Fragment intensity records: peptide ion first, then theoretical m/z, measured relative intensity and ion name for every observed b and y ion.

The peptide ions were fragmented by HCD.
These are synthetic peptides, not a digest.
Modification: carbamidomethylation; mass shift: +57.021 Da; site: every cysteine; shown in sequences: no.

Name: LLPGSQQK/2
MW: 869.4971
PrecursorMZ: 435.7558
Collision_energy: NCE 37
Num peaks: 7
147.113 360 y1
227.175 150 b2
275.171 200 y2
322.672 809 y6++
490.262 320 y4
547.283 999 y5
644.336 939 y6

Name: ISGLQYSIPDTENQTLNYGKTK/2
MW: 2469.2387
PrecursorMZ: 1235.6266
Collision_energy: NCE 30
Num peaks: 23
201.123 80 b2
248.160 60 y2
258.145 390 b3
371.229 180 b4
376.255 40 y3
433.277 250 y4
499.287 250 b5
596.340 200 y5
662.351 260 b6
710.383 370 y6
749.383 230 b7
804.897 120 y14++
823.467 170 y7
861.439 20 y15++
862.467 190 b8
924.515 170 y8
1052.573 60 y9
1166.616 120 y10
1396.707 130 y12
1511.734 30 y13
1608.786 999 y14
1721.870 60 y15
1808.902 30 y16

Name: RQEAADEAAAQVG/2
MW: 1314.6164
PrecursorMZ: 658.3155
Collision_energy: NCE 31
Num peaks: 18
175.108 170 y2
303.166 60 y3
374.203 20 y4
400.680 220 b7++
414.210 20 b3
436.199 999 b8++
471.717 929 b9++
485.247 40 b4
507.236 300 b10++
556.284 70 b5
571.265 20 b11++
620.799 120 b12++
671.311 150 b6
800.353 310 b7
871.390 519 b8
942.428 579 b9
1013.465 500 b10
1141.523 390 b11

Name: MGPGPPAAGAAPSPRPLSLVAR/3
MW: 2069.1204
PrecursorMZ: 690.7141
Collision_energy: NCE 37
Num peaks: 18
175.119 150 y1
189.069 30 b2
286.122 60 b3
343.143 50 b4
440.196 20 b5
504.819 10 y9++
596.862 100 y11++
632.380 60 y12++
667.899 50 y13++
696.410 290 y14++
731.928 380 y15++
755.477 80 y7
767.447 320 y16++
815.973 999 y17++
864.499 380 y18++
893.010 380 y19++
941.536 30 y20++
970.047 40 y21++

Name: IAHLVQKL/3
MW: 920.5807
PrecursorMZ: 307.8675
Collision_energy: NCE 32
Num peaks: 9
132.102 140 y1
260.197 330 y2
322.187 999 b3
369.237 90 y6++
388.255 60 y3
404.756 30 y7++
435.271 20 b4
487.324 110 y4
600.408 80 y5

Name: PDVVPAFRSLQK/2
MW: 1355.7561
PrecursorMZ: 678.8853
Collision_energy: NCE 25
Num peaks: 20
147.113 30 y1
213.087 110 b2
275.171 20 y2
312.155 490 b3
411.224 370 b4
473.777 100 y8++
508.277 10 b5
523.311 30 y9++
572.846 140 y10++
605.833 30 b11++
630.359 30 y11++
631.389 20 y5
778.457 10 y6
849.494 20 y7
946.547 999 y8
1045.615 90 y9
1082.599 30 b10
1144.684 30 y10
1210.658 20 b11
1259.711 10 y11

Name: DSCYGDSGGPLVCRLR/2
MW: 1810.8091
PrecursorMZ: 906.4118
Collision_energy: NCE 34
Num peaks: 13
175.119 190 y1
203.066 30 b2
288.203 30 y2
363.097 100 b3
485.784 30 y8++
514.295 40 y9++
557.811 999 y10++
604.335 30 y4
698.209 30 b6
725.367 60 y13++
805.382 50 y14++
848.898 509 y15++
1286.663 30 y12

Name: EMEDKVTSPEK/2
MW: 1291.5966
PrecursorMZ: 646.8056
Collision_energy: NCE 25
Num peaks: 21
147.113 500 y1
261.090 333 b2
276.155 83 y2
373.208 805 y3
390.133 166 b3
394.729 111 y7++
452.243 222 y8++
460.240 500 y4
505.160 166 b4
516.764 555 y9++
561.288 721 y5
582.284 999 y10++
633.255 139 b5
660.356 749 y6
732.323 305 b6
788.451 389 y7
833.371 194 b7
903.478 527 y8
920.403 305 b8
1032.521 694 y9
1146.498 222 b10

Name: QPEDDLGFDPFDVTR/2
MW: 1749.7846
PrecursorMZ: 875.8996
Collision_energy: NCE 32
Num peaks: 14
175.119 60 y1
276.167 50 y2
355.161 20 b3
375.235 150 y3
490.262 50 y4
637.330 20 y5
734.383 999 y6
849.410 140 y7
996.479 90 y8
1053.500 350 y9
1166.584 110 y10
1281.611 50 y11
1396.638 30 y12
1525.681 40 y13

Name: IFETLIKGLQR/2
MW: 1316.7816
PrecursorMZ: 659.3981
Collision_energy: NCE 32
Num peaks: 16
175.119 305 y1
261.160 500 b2
390.202 183 b3
416.262 73 y3
464.801 390 y8++
473.283 451 y4
491.250 195 b4
529.322 353 y9++
601.378 743 y5
602.856 999 y10++
604.334 158 b5
714.462 707 y6
827.546 390 y7
928.594 500 y8
1057.636 682 y9
1204.705 110 y10

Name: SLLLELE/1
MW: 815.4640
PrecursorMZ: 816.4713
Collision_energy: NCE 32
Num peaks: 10
148.060 110 y1
201.123 509 b2
261.145 210 y2
314.207 999 b3
390.187 20 y3
427.292 210 b4
503.271 40 y4
556.334 190 b5
616.355 10 y5
669.418 30 b6

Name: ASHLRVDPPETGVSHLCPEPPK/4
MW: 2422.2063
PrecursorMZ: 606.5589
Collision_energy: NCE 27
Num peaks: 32
147.113 17 y1
159.076 17 b2
244.166 51 y2
296.135 34 b3
341.218 254 y3
390.212 999 b7++
438.738 119 b8++
489.247 17 y8++
528.602 34 b15+++
532.763 17 y9++
548.940 152 y15+++
551.786 34 b10++
566.297 17 b16+++
602.309 169 b11++
610.808 17 y11++
619.641 68 b17+++
620.305 34 y17+++
630.820 34 b12++
661.332 51 y12++
680.354 17 b13++
695.006 68 b19+++
710.033 68 y19+++
725.853 51 y13++
727.344 68 y6
755.720 34 y20+++
774.380 119 y14++
779.416 152 b7
822.906 779 y15++
840.428 34 y7
848.942 17 b16++
928.957 34 b17++
1042.005 34 b19++

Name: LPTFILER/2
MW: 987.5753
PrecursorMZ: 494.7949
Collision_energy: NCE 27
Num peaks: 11
175.119 285 y1
211.144 523 b2
304.162 95 y2
312.192 190 b3
417.246 476 y3
438.253 999 y7++
459.260 143 b4
530.330 666 y4
677.398 666 y5
778.446 761 y6
875.499 190 y7

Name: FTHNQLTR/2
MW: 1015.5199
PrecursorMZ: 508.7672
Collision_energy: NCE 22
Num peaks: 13
175.119 70 y1
249.123 60 b2
276.167 40 y2
384.709 999 y6++
386.182 100 b3
389.251 30 y3
435.233 200 y7++
517.309 50 y4
628.284 20 b5
631.352 200 y5
741.368 30 b6
768.411 160 y6
842.416 30 b7